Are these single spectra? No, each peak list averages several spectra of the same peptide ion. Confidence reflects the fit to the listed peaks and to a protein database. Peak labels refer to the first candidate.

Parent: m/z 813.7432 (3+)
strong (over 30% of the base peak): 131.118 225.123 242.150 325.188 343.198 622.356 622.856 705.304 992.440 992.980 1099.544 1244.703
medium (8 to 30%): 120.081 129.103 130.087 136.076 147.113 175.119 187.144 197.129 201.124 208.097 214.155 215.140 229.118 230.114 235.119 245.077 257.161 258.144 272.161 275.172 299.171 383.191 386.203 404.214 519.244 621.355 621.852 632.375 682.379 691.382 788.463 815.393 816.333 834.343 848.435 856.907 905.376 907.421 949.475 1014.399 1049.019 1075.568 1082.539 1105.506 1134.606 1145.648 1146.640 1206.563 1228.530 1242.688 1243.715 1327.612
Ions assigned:
129.103: y1-H2O
130.087: y1-NH3
136.076: immonium Y
147.113: y1
201.124: b2
257.161: y2-H2O
258.144: b3
275.172: y2
386.203: y3-H2O
404.214: y3
519.244: y4
1082.539: y20-H2O^2+
Proposed peptides: {"TVGVPNSLGPGELLQHYGTDEQK": 0.90}
Modified residues: none
Monoisotopic mass: 2438.2078 Da
Explained intensity: 14%
Cleavages seen: 6 of 22
Residues whose order the peaks leave open: T1-V2, V4-T19

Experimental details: The sample under study is from Escherichia coli. Precursors were fragmented using HCD.